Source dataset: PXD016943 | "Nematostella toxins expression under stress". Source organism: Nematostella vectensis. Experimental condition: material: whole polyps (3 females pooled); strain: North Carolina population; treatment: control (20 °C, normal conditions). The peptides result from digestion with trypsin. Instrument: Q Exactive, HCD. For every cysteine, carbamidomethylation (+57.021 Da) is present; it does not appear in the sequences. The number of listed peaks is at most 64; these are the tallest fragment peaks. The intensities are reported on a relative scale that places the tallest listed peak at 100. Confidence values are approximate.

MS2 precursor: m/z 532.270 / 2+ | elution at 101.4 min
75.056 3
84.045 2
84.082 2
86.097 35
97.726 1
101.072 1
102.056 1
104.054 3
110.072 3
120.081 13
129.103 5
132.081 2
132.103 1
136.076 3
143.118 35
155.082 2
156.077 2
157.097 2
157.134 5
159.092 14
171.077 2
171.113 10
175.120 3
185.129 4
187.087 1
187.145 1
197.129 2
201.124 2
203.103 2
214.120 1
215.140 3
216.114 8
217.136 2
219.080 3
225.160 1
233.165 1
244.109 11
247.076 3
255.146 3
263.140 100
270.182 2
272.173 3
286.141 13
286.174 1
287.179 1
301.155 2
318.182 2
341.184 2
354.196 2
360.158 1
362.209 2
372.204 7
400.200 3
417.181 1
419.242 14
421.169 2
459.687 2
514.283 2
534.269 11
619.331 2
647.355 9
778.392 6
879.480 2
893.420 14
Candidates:
* GIDMIDFPR [very high, 99%]
Mods: none | Formula: C47H74N12O14S | Calculated mass: 1062.5168 Da | Bonds covered: 7 of 8 | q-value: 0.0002 | Source protein: cGMP-dependent protein kinase (NEMVEDRAFT_v1g244400, A7SCZ7) | Residues: 564-572 | Species: Nematostella vectensis | Measured neutral mass: 1062.525 Da | Stretches of unproven order: G1-I2
Explained peaks: {"y1": 175.120, "y2": 272.173, "y3": 419.242, "y4": 534.269, "y5": 647.355, "y6": 778.392, "y7": 893.420, "b2": 171.113, "b3": 286.141, "b4": 417.181, "y2-NH3": 255.146, "a2": 143.118, "internal DM-CO": 219.080, "internal DM": 247.076, "internal IDM": 360.158, "imm. L/I": 86.097, "imm. M": 104.054, "imm. F": 120.081}